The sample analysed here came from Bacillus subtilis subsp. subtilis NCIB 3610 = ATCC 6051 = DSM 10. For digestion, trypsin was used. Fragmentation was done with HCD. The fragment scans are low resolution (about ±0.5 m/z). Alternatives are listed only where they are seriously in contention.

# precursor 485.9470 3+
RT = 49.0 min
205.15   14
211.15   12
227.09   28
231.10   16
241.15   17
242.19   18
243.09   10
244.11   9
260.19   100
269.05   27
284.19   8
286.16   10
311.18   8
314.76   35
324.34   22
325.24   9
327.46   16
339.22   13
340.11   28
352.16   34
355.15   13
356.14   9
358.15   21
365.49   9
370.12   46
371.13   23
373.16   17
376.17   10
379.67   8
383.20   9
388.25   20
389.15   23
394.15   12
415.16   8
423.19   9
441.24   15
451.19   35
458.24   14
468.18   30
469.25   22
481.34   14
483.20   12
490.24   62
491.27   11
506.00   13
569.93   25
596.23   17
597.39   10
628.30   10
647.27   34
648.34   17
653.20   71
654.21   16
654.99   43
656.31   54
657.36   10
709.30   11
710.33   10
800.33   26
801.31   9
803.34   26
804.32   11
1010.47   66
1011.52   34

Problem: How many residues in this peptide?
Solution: Residues: 12.

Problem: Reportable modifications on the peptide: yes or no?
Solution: No, none.

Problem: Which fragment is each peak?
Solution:
260.19,y2 +LK
389.15,y3 +E
490.24,y4 +T
653.20,y5 +Y
800.33,y6 +F
1010.47,y8 +PL
506.00,y8(2+)
569.93,y9(2+) +K
654.99,y11(2+) +GI
205.15,b2 +FG
656.31,b6
803.34,b7 +F
491.27,y4 13C
654.21,y5 13C
657.36,b6 13C
801.31,y6 13C
804.32,b7 13C
1011.52,y8 13C

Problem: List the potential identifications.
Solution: FGIKPLFYTELK [almost certain, 99%]

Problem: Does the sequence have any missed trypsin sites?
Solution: There are none.

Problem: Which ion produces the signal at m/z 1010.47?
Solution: The peak at m/z 1010.47 belongs to y8, i.e. the last 8 residues (PLFYTELK), charge 1+.

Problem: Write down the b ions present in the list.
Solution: b2, b6 and b7.

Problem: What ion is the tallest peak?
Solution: m/z 260.19 is y2: the last 2 residues (LK), charge 1+.